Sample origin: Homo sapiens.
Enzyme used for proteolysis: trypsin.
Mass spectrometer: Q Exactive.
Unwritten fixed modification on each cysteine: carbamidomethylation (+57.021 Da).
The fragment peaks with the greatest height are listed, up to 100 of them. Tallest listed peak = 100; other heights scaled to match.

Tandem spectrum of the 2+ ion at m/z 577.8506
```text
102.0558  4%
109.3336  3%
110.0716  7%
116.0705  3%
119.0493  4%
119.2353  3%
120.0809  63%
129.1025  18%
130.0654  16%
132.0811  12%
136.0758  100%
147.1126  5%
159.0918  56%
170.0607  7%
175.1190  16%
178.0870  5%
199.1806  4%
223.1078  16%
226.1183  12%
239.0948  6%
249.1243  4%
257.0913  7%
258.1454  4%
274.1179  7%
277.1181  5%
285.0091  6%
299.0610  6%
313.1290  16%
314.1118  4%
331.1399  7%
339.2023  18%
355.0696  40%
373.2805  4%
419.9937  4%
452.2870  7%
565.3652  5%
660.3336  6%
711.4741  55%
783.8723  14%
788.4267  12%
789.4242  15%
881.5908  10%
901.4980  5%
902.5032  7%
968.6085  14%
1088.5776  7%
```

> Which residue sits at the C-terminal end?
Lysine [K].

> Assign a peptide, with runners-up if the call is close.
WSGIPQLLLK
Conf.: confident

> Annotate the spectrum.
y1-18 (129.10), y1 (147.11), immonium W (159.09), internal SGI (258.15), b2 (274.12), b3-18 (313.13), b3 (331.14), internal IPQ (339.20), y3 (373.28), internal IPQL (452.29), y6 (711.47), y9 (968.61)

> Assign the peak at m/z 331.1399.
m/z 331.1399 = b3; the first 3 residues (WSG), charge 1+.

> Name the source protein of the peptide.
Short transient receptor potential channel 4-associated protein (TRPC4AP, Q8TEL6), residues 71 to 80.

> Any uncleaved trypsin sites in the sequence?
None present.